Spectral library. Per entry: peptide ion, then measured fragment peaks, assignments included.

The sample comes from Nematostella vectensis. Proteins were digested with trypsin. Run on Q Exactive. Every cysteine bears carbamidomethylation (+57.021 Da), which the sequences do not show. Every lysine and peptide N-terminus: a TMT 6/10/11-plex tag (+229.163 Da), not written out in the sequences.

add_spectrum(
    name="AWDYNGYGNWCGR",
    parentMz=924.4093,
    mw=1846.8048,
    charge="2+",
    ions=[(110.071,60),(112.087,87,"Imm-R-NH3"),(133.042,62,"Imm-C(cam)"),(136.075,172,"Imm-Y"),(138.055,103),(140.047,621),(150.054,77),(158.092,88,"y1-NH3"),(158.135,41),(159.091,248,"Imm-W"),(164.047,115),(168.065,154),(169.133,51),(175.118,239,"y1"),(176.159,164),(182.057,74),(186.075,43),(188.159,154),(197.128,49),(204.086,57),(230.169,1000,"cleaved tag"),(232.140,61,"y2"),(248.180,81),(266.078,116),(273.211,268,"a1"),(284.088,70),(289.094,63),(301.206,499,"b1"),(307.104,223),(325.114,107),(344.211,41),(351.198,44),(355.193,95),(369.208,109),(375.143,106,"y3-NH3"),(376.275,131),(459.291,77,"a2"),(487.284,105,"b2"),(513.250,49),(528.331,43),(578.250,54,"y4"),(602.312,620,"b3"),(657.884,98),(675.263,42,"y5-NH3"),(749.312,80,"y6"),(765.375,72,"b4"),(879.417,131,"b5"),(912.375,57,"y7"),(915.397,58,"prec-H2O++"),(915.892,131,"prec-NH3++"),(936.438,137,"b6"),(969.395,140,"y8"),(1071.507,60,"a7"),(1083.440,121,"y9"),(1099.502,98,"b7"),(1156.527,62,"b8"),(1246.500,592,"y10"),(1270.565,142,"b9"),(1361.528,150,"y11"),(1547.606,204,"y12"),(1618.641,88),(1672.651,89),(1689.680,268),(1749.012,42)]
)
Probability: 0.99

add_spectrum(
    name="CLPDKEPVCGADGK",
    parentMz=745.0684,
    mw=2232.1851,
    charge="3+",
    ions=[(100.103,42),(138.055,45),(140.047,421),(150.054,38),(158.135,128),(164.046,62),(168.065,93),(169.133,67),(176.159,269),(182.057,57),(188.159,128),(230.169,1000,"cleaved tag"),(248.180,34),(266.078,72),(276.167,56),(284.088,43),(289.094,71,"internal-CGA"),(307.104,122),(325.115,69),(362.204,173,"a1"),(376.274,104,"y1"),(390.199,683,"b1"),(412.274,59),(433.296,920,"y2"),(475.288,175,"a2"),(487.306,83,"internal-KE"),(503.283,416,"b2"),(548.322,142,"y3"),(619.358,74,"y4"),(676.380,220,"y5"),(715.361,374,"b4"),(819.386,34,"y6-NH3"),(836.410,303,"y6"),(875.403,42),(915.493,37),(935.478,47,"y7"),(1032.531,372,"y8"),(1038.034,154),(1044.532,102),(1072.618,137,"b5"),(1161.572,40,"y9"),(1173.665,237,"a6"),(1201.660,585,"b6"),(1298.714,137,"b7"),(1361.703,84),(1369.785,158,"a8"),(1397.775,250,"b8"),(1518.828,338,"y10"),(1529.816,39,"a9"),(1557.812,60,"b9"),(1573.782,82),(1614.832,47,"b10"),(1643.772,37),(1685.877,44,"b11"),(1730.907,279,"y12"),(1800.896,160,"b12"),(1843.993,60,"y13"),(1918.930,58),(2004.024,60),(2058.042,88),(2076.060,637),(2084.113,61),(2086.062,38),(2215.172,55)]
)
Probability: 0.99

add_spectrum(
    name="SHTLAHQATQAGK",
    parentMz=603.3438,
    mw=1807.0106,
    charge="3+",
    ions=[(101.071,106,"Imm-Q"),(110.071,1000,"Imm-H"),(155.081,29),(155.092,80),(158.135,28),(172.107,32,"internal-QA-CO"),(176.159,47),(181.108,127,"internal-AH-CO"),(200.102,47,"internal-QA"),(209.102,75,"internal-AH"),(230.113,34,"internal-TQ"),(230.169,231,"cleaved tag"),(249.097,32),(266.124,130,"internal-HQ"),(283.139,49),(317.201,57,"b1"),(319.150,30),(337.160,64,"internal-AHQ"),(376.274,117,"y1"),(433.296,420,"y2"),(438.251,28),(454.260,87,"b2"),(504.332,468,"y3"),(511.282,53),(527.313,27,"a3"),(537.297,27,"b3-H2O"),(555.307,271,"b3"),(614.381,47,"y4-H2O"),(615.364,121,"y4-NH3"),(624.364,63),(632.390,210,"y4"),(640.395,95,"a4"),(650.380,105,"b4-H2O"),(667.392,27),(668.390,466,"b4"),(711.432,66,"a5"),(721.416,31,"b5-H2O"),(733.437,365,"y5"),(738.424,33),(739.427,854,"b5"),(786.464,38,"y6-H2O"),(804.474,346,"y6"),(830.480,27),(848.491,450,"a6"),(876.485,443,"b6"),(893.512,347),(914.522,65,"y7-H2O"),(915.506,76,"y7-NH3"),(932.532,101,"y7"),(976.549,96,"a7"),(986.534,37,"b7-H2O"),(1004.544,488,"b7"),(1030.558,30),(1034.554,56),(1069.591,60,"y8"),(1073.586,43),(1075.581,218,"b8"),(1141.589,31),(1158.617,161,"b9-H2O"),(1176.628,37,"b9"),(1193.658,45),(1205.759,205),(1304.686,35,"b10"),(1790.985,91)]
)
Probability: 0.99

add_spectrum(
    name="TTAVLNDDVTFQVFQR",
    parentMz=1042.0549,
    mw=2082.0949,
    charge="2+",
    ions=[(101.071,88,"Imm-Q"),(110.071,259),(112.087,93,"Imm-R-NH3"),(120.080,342,"Imm-F"),(133.043,76),(136.075,71),(140.046,375),(158.092,70,"y1-NH3"),(164.047,72),(168.065,119),(175.119,571,"y1"),(176.159,311),(188.159,139),(230.169,1000,"cleaved tag"),(276.133,177,"internal-FQ"),(286.150,93,"y2-NH3"),(287.191,104),(289.094,84),(303.222,217,"a1"),(307.104,164),(319.171,86),(325.114,82),(331.216,417,"b1"),(369.209,82),(376.274,153),(388.238,113),(404.269,78,"a2"),(432.264,363,"b2"),(433.218,118,"y3-NH3"),(450.244,116,"y3"),(459.275,120),(475.307,183,"a3"),(503.301,802,"b3"),(549.312,93,"y4"),(574.373,175,"a4"),(602.369,883,"b4"),(630.334,106),(677.370,89,"y5"),(715.452,352,"b5"),(824.437,120,"y6"),(829.494,131,"b6"),(925.487,130,"y7"),(944.522,217,"b7"),(1020.038,197),(1024.552,659,"y8"),(1059.547,428,"b8"),(1139.580,503,"y9"),(1158.617,177,"b9"),(1241.655,159,"b10-H2O"),(1254.605,174,"y10"),(1259.663,136,"b10"),(1351.623,115,"y11-NH3"),(1368.647,428,"y11"),(1481.732,516,"y12"),(1534.785,120,"b12"),(1580.802,259,"y13"),(1633.847,72,"b13"),(1651.837,193,"y14"),(1752.886,232,"y15"),(1853.928,124),(1907.944,85),(1924.972,213),(1925.965,457),(2065.083,222)]
)
Probability: 0.99